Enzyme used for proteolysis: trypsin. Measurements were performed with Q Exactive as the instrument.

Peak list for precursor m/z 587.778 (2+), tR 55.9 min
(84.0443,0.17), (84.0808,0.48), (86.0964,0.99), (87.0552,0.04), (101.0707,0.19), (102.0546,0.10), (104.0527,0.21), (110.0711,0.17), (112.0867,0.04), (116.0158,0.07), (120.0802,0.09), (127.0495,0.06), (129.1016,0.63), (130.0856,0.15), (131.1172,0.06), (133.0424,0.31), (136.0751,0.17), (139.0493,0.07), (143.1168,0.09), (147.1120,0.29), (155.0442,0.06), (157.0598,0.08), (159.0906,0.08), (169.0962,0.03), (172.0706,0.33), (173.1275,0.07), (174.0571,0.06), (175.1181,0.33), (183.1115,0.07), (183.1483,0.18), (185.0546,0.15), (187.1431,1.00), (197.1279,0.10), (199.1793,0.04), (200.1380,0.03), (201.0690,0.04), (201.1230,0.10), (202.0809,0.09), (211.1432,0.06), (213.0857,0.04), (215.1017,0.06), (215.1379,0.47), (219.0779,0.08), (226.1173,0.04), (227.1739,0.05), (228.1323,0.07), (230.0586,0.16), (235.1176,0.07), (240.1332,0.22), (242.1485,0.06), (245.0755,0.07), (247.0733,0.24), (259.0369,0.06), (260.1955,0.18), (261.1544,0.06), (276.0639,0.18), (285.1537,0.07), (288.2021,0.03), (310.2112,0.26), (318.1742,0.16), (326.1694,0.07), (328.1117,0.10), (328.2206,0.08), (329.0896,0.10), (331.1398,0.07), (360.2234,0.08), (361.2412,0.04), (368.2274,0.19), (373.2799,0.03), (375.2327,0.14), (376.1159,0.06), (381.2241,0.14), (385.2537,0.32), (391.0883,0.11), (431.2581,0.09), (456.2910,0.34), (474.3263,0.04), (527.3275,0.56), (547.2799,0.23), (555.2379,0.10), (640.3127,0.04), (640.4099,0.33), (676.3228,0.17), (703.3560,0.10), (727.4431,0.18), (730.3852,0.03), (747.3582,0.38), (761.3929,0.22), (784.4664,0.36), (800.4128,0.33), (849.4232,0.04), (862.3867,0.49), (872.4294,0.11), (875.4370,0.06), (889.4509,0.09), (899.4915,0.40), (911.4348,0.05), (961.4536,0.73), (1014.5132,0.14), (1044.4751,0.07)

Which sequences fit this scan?
C(+57.02)DDGSLAAPIR
Confidence: confident, 99%

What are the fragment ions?
175.1181 [y1], 288.2021 [y2], 385.2537 [y3], 456.2910 [y4], 527.3275 [y5], 640.4099 [y6], 727.4431 [y7], 784.4664 [y8], 899.4915 [y9], 1014.5132 [y10], 276.0639 [b2], 391.0883 [b3], 368.2274 [y3-17], 133.0424 [a1], 240.1332 [internal-AAP], 86.0964 [imm(L/I)], 112.0867 [imm(R-17)]
Looks chimeric with: TIVDAEGDVTR, 2+, precursor 588.30. Ions: 215.1379 [b2], 375.2327 [y3], 547.2799 [y5], 676.3228 [y6], 747.3582 [y7], 862.3867 [y8], 961.4536 [y9]